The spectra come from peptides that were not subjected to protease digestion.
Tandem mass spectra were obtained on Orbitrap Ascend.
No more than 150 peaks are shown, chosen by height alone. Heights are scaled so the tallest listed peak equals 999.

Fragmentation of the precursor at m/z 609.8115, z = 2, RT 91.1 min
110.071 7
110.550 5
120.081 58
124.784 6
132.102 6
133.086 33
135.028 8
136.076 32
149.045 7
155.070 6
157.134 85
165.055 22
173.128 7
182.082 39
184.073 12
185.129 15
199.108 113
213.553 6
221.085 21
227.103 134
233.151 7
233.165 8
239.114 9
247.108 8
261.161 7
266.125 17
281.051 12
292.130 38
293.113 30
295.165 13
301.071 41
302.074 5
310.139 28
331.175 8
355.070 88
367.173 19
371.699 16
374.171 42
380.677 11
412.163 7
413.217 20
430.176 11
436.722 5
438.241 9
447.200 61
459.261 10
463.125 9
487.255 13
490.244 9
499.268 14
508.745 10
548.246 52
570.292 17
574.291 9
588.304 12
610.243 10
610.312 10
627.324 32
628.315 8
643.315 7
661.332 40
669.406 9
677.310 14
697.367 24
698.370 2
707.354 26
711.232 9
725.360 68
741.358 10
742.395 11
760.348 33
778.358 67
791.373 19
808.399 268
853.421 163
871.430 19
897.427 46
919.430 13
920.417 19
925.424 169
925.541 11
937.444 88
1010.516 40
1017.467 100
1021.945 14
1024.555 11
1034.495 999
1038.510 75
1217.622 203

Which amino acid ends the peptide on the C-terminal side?
Tyrosine [Y].

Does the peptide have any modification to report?
No, there is none to report.

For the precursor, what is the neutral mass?
1217.608 Da, which is the difference m/z − 1.00728 multiplied by 2.

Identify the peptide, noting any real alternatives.
ALPEFLTHQY (prob. 0.99)

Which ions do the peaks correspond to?
110.07 → imm. H
120.08 → imm. F
136.08 → imm. Y
157.13 → a2
182.08 → y1
185.13 → b2
199.11 → int. PE-CO
227.10 → int. PE
233.17 → int. FL-CO
239.11 → int. TH
261.16 → int. FL
266.13 → int. HQ
292.13 → y2-H2O
293.11 → y2-NH3
310.14 → y2
367.17 → int. THQ
374.17 → int. PEF
430.18 → y3-NH3
447.20 → y3
487.26 → int. LPEF
499.27 → int. FLTH
508.75 → y8-H2O^2
548.25 → y4
574.29 → y9^2
588.30 → int. PEFLT
643.32 → y5-H2O
661.33 → y5
725.36 → int. PEFLTH
791.37 → y6-NH3
808.40 → y6
919.43 → y7-H2O
920.42 → y7-NH3
937.44 → y7
1017.47 → y8-NH3
1034.50 → y8